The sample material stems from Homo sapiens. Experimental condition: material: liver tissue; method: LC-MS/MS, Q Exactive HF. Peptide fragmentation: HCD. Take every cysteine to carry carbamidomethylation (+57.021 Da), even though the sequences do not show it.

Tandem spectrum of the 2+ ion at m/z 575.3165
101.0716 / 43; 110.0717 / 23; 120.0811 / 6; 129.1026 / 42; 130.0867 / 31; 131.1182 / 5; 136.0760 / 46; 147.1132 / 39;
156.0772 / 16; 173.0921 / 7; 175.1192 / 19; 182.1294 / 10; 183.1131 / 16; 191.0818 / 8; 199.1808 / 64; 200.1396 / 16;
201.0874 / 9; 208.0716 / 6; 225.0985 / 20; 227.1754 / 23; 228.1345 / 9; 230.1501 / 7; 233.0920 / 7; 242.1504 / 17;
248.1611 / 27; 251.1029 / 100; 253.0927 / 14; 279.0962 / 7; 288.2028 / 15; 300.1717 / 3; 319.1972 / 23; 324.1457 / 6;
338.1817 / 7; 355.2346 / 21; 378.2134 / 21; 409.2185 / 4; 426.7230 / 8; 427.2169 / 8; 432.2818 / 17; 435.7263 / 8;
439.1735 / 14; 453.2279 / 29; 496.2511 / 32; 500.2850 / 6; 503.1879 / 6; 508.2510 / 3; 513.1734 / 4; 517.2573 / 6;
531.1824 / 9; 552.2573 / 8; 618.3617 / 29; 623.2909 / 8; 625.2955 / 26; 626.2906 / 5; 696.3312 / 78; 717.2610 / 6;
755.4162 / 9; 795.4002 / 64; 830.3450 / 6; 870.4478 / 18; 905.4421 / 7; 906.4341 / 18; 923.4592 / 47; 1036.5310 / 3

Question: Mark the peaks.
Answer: y1 +R = 175.1192, y2 +Y = 338.1817, y3 +A = 409.2185, y4 +S = 496.2511, y5 +E = 625.2955, y6 +A = 696.3312, y7 +V = 795.4002, y8 +Q = 923.4592, b2 +LL = 227.1754, b3 +Q = 355.2346, y8-H2O = 905.4421, y8-NH3 = 906.4341, y8-H2O 2+ = 453.2279, a2 = 199.1808, internal AE-CO = 173.0921, internal QV-CO = 200.1396, internal AE = 201.0874, internal QV = 228.1345, internal LQ = 242.1504, imm Q = 101.0716, imm Y = 136.0760

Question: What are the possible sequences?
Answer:
1. LLQVAESAYR (confident, 99%)

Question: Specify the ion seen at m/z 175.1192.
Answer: m/z 175.1192 is assigned as y1, that is, the last residue (R), charge 1+.